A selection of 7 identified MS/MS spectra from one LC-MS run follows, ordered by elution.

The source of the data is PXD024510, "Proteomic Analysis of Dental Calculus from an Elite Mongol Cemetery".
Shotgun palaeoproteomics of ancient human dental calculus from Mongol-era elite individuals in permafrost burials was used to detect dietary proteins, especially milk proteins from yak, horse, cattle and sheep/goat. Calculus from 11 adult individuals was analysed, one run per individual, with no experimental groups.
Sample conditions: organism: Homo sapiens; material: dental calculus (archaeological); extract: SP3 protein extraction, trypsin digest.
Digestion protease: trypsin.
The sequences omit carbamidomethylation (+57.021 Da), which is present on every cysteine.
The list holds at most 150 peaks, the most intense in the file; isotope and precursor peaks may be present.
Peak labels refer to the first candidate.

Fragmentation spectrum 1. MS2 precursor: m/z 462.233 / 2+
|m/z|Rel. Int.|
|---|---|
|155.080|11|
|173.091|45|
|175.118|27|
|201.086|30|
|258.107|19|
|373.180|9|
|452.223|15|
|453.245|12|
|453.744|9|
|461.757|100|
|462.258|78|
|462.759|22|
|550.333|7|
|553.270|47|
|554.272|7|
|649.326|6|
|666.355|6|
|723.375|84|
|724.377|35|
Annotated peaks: a2 (173.091), y1 (175.118), b2 (201.086), b3 (258.107), y3 (452.223), y4 (553.270), y4 iso1 (554.272), y5-NH3 (649.326), y5 (666.355), y6 (723.375), y6 iso1 (724.377)
Assignment: AEGLTYNR (confidence 99%)
Matched intensity: 57%; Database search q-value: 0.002

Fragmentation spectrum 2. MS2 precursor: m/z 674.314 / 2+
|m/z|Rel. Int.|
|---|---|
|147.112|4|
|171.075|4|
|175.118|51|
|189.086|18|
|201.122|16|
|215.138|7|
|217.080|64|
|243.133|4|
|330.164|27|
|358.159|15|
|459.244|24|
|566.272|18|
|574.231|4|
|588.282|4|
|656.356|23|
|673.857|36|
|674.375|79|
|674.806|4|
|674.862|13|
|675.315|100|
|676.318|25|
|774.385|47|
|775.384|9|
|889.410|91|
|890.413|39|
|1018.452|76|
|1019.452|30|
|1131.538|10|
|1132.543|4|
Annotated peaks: y1 (175.118), a2 (189.086), internal IE-CO (215.138), b2 (217.080), internal IE (243.133), b3 (330.164), internal DIE (358.159), y3 (459.244), y9 2+ (566.272), b5 (574.231), y4 (588.282), y6 (774.385), y6 iso1 (775.384), y7 (889.410), y7 iso1 (890.413), y8 (1018.452), y8 iso1 (1019.452), y9 (1131.538), y9 iso1 (1132.543)
Assignment: TDIEDVSEFHR (confidence 99%)
Matched intensity: 64%; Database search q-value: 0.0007

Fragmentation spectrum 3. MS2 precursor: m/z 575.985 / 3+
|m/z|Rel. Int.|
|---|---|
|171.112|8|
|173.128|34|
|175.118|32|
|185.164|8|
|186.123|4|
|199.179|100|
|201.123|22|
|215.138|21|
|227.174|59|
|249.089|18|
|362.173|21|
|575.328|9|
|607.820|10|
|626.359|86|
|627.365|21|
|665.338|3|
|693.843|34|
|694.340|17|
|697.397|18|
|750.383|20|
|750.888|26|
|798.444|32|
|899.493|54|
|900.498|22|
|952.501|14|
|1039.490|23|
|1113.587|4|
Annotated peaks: internal IG (171.112), internal VT-CO (173.128), y1 (175.118), a2 (199.179), internal VT (201.123), b2 (227.174), y11 2+ (607.820), y5 (626.359), y5 iso1 (627.365), y12 2+ (665.338), y13 2+ (693.843), y13 2+ iso1 (694.340), y6 (697.397), y14 2+ (750.383), y14 2+ iso1 (750.888), y7 (798.444), y8 (899.493), y8 iso1 (900.498), y10 (1113.587)
Assignment: ILIGDTDVTTAPPKER (confidence 99%)
Matched intensity: 84%; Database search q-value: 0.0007

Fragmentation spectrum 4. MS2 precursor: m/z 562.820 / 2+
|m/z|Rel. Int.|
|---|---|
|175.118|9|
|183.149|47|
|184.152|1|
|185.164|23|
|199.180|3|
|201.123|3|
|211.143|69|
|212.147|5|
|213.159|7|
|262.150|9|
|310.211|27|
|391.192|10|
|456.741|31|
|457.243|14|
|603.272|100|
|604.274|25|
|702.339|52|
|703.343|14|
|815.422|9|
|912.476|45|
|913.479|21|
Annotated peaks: y1 (175.118), internal PI-CO (183.149), internal PI-CO iso1 (184.152), a2 (185.164), internal PI (211.143), internal PI iso1 (212.147), b2 (213.159), y2 (262.150), b3 (310.211), y3 (391.192), y8 2+ (456.741), y8 2+ iso1 (457.243), y5 (603.272), y5 iso1 (604.274), y6 (702.339), y6 iso1 (703.343), y7 (815.422), y8 (912.476), y8 iso1 (913.479)
Assignment: IVPIVPDESR (confidence 99%)
Matched intensity: 99%; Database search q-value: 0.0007

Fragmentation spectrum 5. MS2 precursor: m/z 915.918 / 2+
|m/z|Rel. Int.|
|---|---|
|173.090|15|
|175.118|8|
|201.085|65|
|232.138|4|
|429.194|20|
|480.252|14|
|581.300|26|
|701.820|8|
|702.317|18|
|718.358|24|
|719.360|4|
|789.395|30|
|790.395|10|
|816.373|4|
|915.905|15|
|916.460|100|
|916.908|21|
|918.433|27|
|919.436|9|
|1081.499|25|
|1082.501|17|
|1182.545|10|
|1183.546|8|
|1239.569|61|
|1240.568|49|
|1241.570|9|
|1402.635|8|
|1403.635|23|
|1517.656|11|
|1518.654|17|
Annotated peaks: a2 (173.090), y1 (175.118), b2 (201.085), y2 (232.138), b4 (429.194), y4 (480.252), y5 (581.300), y12 2+ (701.820), y6 (718.358), y6 iso1 (719.360), y7 (789.395), y7 iso1 (790.395), y8 (918.433), y8 iso1 (919.436), y9 (1081.499), y9 iso1 (1082.501), y10 (1182.545), y10 iso1 (1183.546), y11 (1239.569), y11 iso1 (1240.568), y11 iso2 (1241.570), y12 (1402.635), y13 (1517.656), y13 iso1 (1518.654)
Assignment: AEIDYGTYEAHTTFGR (confidence 99%)
Matched intensity: 73%; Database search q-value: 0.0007

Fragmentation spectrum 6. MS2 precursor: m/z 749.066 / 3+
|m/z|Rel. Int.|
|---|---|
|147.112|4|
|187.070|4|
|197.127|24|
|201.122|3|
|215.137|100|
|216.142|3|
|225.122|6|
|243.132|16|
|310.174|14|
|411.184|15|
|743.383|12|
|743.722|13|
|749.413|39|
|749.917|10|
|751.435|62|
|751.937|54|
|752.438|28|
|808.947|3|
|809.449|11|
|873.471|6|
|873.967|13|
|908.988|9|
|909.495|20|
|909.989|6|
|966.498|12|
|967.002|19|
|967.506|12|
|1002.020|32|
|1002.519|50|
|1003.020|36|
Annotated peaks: y1 (147.112), internal AD (187.070), a2 (215.137), a2 iso1 (216.142), b2-H2O (225.122), b2 (243.132), y2 (310.174), b4-H2O (411.184), precursor-NH3 3+ (743.383), precursor-NH3 3+ iso1 (743.722), y13 2+ (751.435), y13 2+ iso1 (751.937), y13 2+ iso2 (752.438), y14 2+ (808.947), y15 2+ (873.471), y15 2+ iso1 (873.967), y16 2+ (908.988), y17 2+ (966.498), y17 2+ iso1 (967.002), y17 2+ iso2 (967.506), y18 2+ (1002.020), y18 2+ iso1 (1002.519), y18 2+ iso2 (1003.020)
Assignment: EIADAEDPAAKREELIALYK (confidence 90%)
Matched intensity: 82%; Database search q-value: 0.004

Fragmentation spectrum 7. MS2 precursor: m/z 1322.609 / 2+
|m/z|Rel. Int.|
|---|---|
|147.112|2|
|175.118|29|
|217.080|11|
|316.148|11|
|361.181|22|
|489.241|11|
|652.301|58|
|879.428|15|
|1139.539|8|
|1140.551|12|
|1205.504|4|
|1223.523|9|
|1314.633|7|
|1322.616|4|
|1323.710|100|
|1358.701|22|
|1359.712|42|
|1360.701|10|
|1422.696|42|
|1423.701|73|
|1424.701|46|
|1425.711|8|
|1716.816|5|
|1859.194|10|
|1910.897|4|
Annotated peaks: y1 (175.118), b2 (217.080), b3 (316.148), y3 (361.181), y4 (489.241), y5 (652.301), y7 (879.428), y9 (1139.539), y12-CH4SO (1358.701), y12 (1422.696), y12 iso1 (1423.701), y12 iso2 (1424.701), y12 iso3 (1425.711)
Assignment: SEVFTTAEDNQPSVM(+15.99)IQVYQGER (confidence 90%)
Matched intensity: 63%; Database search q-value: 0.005